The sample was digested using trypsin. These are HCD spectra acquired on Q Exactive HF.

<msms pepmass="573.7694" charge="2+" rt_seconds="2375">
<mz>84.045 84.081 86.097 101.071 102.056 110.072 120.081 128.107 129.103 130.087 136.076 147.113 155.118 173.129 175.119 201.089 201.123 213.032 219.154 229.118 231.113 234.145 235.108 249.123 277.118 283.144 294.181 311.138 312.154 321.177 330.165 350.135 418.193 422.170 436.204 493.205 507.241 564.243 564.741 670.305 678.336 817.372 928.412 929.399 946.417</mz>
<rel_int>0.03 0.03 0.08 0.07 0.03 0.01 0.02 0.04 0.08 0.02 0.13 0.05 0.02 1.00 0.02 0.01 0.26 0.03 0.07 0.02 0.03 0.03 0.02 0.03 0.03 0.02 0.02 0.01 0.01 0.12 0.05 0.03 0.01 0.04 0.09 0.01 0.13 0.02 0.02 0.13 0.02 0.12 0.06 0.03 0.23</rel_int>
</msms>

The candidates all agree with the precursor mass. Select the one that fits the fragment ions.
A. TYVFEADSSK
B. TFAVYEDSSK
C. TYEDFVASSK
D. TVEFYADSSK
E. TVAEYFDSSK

Best fit: D

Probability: 0.99
What each peak is: {"imm E-H2O": 84.05, "imm K-NH3": 84.08, "imm E": 102.06, "imm F": 120.08, "y(1)-H2O+": 129.10, "y(1)-NH3+": 130.09, "imm Y": 136.08, "y(1)+": 147.11, "a(2)+": 173.13, "b(2)+": 201.12, "int VE": 229.12, "y(2)+": 234.15, "int YA": 235.11, "int EF-CO": 249.12, "int EF": 277.12, "int FY-CO": 283.14, "int FY": 311.14, "b(3)-H2O+": 312.15, "y(3)+": 321.18, "b(3)+": 330.17, "int YAD": 350.14, "y(4)-H2O+": 418.19, "y(4)+": 436.20, "y(5)+": 507.24, "y(6)+": 670.31, "y(7)+": 817.37, "y(8)-H2O+": 928.41, "y(8)+": 946.42}